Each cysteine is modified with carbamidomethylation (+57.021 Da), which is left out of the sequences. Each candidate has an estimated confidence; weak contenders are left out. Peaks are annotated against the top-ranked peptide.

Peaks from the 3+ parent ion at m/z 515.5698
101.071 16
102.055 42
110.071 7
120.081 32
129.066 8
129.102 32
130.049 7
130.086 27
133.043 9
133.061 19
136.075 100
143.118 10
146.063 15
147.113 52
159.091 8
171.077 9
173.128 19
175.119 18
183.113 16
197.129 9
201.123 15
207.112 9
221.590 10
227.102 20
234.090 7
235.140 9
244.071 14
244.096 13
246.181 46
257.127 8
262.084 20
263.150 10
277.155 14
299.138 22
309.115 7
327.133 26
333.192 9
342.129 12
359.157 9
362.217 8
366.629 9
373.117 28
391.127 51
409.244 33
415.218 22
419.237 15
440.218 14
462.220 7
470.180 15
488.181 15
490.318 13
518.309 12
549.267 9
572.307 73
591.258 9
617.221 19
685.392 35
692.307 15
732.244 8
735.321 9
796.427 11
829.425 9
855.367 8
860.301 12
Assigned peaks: 147.113: y1+, 246.181: y2+, 409.244: y3+, 572.307: y4+, 685.392: y5+, 262.084: b2+, 391.127: b3+, 488.181: b4+, 617.221: b5+, 732.244: b6+, 860.301: b7+, 129.102: y1-H2O+, 130.086: y1-NH3+, 796.427: y6-NH3+, 244.071: b2-H2O+, 373.117: b3-H2O+, 133.043: a1+, 234.090: a2+, 227.102: int. EP, 277.155: int. LY, 299.138: int. YY-CO, 327.133: int. YY, 342.129: int. PED, 440.218: int. LYY, 101.071: immonium Q, 102.055: immonium E, 136.075: immonium Y
Candidate sequences:
1) CTEPEDQLYYVK - 99%
Modifications: only the fixed ones
Calculated mass: 1543.6865 Da
Error: +0.7 ppm
Matched intensity: 64%
Cleavages seen: 10 of 11
Protein's organism: Homo sapiens
Measured neutral mass: 1543.688 Da
Stretches of unproven order: C1-T2

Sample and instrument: Sample source (organism): Homo sapiens. Sample details: material: colorectal tissue, microdissected cells (FFPE); clinical group: normal mucosa. For digestion, trypsin was used. The peptide ions were fragmented by HCD.